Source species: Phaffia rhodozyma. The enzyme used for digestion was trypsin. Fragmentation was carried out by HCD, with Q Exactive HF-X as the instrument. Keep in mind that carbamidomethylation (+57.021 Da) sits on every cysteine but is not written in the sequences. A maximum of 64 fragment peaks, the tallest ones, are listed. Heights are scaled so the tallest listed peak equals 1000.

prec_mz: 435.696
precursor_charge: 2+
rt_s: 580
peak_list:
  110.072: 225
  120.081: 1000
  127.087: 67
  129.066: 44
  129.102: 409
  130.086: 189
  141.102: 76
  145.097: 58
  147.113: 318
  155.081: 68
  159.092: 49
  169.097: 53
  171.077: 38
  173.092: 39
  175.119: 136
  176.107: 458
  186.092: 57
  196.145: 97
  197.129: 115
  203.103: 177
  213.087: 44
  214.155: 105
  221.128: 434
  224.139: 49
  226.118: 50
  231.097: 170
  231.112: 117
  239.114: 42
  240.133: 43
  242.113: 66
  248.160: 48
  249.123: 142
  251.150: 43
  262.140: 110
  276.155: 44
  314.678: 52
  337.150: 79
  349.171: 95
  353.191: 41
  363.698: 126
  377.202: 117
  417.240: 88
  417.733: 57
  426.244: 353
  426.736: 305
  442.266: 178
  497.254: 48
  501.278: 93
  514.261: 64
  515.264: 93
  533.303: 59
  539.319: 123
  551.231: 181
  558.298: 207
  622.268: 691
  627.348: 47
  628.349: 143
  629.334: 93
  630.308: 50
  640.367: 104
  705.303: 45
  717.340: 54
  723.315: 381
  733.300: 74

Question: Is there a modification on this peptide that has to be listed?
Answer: None.

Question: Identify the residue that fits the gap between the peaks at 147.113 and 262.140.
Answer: Observed difference: 115.027. Matching residue: aspartate (D). Residue mass: 115.027.

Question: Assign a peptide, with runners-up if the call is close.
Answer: FTADSSDK
Probability: 0.99
Other contenders: none

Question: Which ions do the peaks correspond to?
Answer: 147.113 (y(1)) | 262.140 (y(2)) | 349.171 (y(3)) | 551.231 (y(5)) | 622.268 (y(6)) | 723.315 (y(7)) | 249.123 (b(2)) | 129.102 (y(1)-H2O) | 130.086 (y(1)-NH3) | 705.303 (y(7)-H2O) | 231.112 (b(2)-H2O) | 221.128 (a(2)) | 145.097 (internal TA-CO) | 155.081 (internal TA-H2O) | 173.092 (internal TA) | 120.081 (Imm-F)

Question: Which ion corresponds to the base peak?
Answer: The signal at m/z 120.081 corresponds to Imm-F, namely the immonium ion of phenylalanine.

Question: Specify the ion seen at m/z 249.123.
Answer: That's b(2) at m/z 249.123, in other words the first 2 residues (FT), charge 1+.

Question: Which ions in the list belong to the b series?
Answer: b2.

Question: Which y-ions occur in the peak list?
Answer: y1, y2, y3, y5, y6 and y7.